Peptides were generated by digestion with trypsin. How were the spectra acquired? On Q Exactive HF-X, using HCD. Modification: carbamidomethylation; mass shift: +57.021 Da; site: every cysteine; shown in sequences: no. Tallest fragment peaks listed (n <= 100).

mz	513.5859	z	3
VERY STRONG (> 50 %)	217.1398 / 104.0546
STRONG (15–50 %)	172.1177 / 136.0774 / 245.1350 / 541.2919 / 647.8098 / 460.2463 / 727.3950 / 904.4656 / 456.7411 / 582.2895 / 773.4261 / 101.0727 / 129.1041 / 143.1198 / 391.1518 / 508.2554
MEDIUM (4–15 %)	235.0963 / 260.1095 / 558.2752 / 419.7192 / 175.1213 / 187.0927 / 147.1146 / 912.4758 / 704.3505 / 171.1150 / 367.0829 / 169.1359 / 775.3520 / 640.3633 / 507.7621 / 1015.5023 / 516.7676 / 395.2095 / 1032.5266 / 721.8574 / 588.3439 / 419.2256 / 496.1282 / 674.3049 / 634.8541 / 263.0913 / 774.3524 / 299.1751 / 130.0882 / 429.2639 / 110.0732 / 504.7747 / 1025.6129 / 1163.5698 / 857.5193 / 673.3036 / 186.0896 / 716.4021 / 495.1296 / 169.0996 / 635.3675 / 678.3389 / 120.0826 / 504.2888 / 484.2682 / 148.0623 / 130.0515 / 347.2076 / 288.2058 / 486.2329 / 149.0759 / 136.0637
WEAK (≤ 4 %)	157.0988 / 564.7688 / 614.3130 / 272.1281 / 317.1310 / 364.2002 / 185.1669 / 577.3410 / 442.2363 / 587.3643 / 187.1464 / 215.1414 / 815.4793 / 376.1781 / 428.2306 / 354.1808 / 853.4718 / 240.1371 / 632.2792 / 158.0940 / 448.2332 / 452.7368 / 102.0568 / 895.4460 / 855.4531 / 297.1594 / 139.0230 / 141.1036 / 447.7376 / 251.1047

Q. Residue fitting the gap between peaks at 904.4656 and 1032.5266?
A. The distance between the peaks is 128.0610, which fits the residue mass of glutamine (Q), 128.0586.

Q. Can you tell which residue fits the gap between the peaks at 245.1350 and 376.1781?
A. The observed gap, 131.0431, agrees with the residue mass of methionine (M), 131.0405.

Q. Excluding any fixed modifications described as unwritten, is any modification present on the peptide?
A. No modification to report.

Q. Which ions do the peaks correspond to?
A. [(147.1146, "y1"), (460.2463, "y4"), (588.3439, "y5"), (716.4021, "y6"), (773.4261, "y7"), (904.4656, "y8"), (452.7368, "y8++"), (1032.5266, "y9"), (516.7676, "y9++"), (1163.5698, "y10"), (582.2895, "y10++"), (647.8098, "y11++"), (704.3505, "y12++"), (245.1350, "b2"), (376.1781, "b3"), (129.1041, "y1-H2O"), (130.0882, "y1-NH3"), (442.2363, "y4-H2O"), (1015.5023, "y9-NH3"), (507.7621, "y9-H2O++"), (508.2554, "y9-NH3++"), (217.1398, "a2"), (317.1310, "internal QMG"), (391.1518, "internal MMQ"), (101.0727, "imm. Q"), (102.0568, "imm. E"), (104.0546, "imm. M")]

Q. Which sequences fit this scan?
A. MLMMQMGQKPSEK [confident]
Further peaks fit a co-eluting peptide: DKQNYLTDYGYR (3+, m/z 512.58): y1 175.1213, y3 395.2095, y4 558.2752, y5 673.3036, y6 774.3524